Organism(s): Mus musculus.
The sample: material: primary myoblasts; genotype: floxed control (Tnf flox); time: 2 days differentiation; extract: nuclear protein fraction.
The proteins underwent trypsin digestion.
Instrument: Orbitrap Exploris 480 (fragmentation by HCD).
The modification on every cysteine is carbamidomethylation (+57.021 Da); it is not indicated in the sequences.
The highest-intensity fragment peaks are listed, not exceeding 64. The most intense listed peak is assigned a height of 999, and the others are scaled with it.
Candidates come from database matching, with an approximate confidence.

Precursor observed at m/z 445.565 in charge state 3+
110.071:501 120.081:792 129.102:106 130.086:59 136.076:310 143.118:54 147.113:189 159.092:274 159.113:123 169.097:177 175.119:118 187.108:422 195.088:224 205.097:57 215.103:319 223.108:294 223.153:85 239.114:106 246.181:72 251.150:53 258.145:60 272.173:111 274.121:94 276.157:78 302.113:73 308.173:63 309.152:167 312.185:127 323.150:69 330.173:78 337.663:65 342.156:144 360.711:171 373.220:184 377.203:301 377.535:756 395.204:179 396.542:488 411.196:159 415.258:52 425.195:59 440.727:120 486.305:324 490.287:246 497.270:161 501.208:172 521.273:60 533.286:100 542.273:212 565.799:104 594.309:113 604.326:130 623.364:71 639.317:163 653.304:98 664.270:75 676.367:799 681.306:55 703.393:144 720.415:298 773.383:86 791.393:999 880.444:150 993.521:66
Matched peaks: 120.08 (imm(F)) | 377.54 (y_9^3) | 110.07 (imm(H)) | 396.54 (y_10^3) | 486.31 (y_4) | 720.42 (y_6) | 373.22 (y_3) | 360.71 (y_6^2) | 497.27 (y_8^2) | 880.44 (y_7) | 342.16 (b_3) | 703.39 (y_6-17) | 312.19 (y_5^2) | 440.73 (y_7^2) | 175.12 (y_1) | 594.31 (y_10^2) | 272.17 (y_2) | 565.80 (y_9^2) | 623.36 (y_5) | 993.52 (y_8) | 308.17 (int GHI) | 425.20 (b_7^2) | 205.10 (b_2)
Interpretation: FGHICPHLTPR
Confidence: near certain
PTMs: only the fixed ones; Bond coverage: 10 of 10; Taxon: Mus musculus; Specificity: one end was not made by the enzyme